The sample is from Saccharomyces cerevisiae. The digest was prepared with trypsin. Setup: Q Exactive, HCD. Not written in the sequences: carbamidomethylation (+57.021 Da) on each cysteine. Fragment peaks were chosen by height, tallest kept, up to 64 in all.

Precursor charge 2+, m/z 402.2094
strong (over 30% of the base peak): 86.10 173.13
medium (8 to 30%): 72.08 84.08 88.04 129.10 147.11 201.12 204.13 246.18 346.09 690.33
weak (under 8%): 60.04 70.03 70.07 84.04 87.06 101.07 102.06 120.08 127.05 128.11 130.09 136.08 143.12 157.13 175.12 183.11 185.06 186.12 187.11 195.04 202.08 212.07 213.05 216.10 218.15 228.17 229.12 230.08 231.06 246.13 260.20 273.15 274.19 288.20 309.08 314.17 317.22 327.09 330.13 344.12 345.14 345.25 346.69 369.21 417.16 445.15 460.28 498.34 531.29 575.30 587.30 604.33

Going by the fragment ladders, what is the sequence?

Since the precursor at m/z 402.2094 has charge 2+, its neutral mass is 802.404 Da.

Beginning at water plus a proton (19.018), read the y ions from the C-terminus:
y1 147.11: +128.09 = K
y2 246.18: +99.07 = V
y3 345.25: +99.07 = V
y4 460.28: +115.03 = D
y5 575.30: +115.02 = D
y6 690.33: +115.03 = D
What remains between the final y ion and the whole peptide (MH+)? 113.08 = L/I

The peptide assignment is LDDDVVK, for which the calculated mass is 802.407 Da. The steps do not tell L from I, so the letters chosen there are not shown by the ladders.

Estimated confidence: 0.99
Ion assignments: 72.08 imm V, 84.08 imm K-NH3, 86.10 imm L/I, 88.04 imm D, 129.10 y(1)-H2O, 130.09 y(1)-NH3, 147.11 y(1), 201.12 a(2), 228.17 y(2)-H2O, 229.12 b(2), 231.06 int. DD, 246.18 y(2), 314.17 int. DVV, 330.13 int. DDV, 345.25 y(3), 346.09 int. DDD, 445.15 int. DDDV, 460.28 y(4), 575.30 y(5), 690.33 y(6)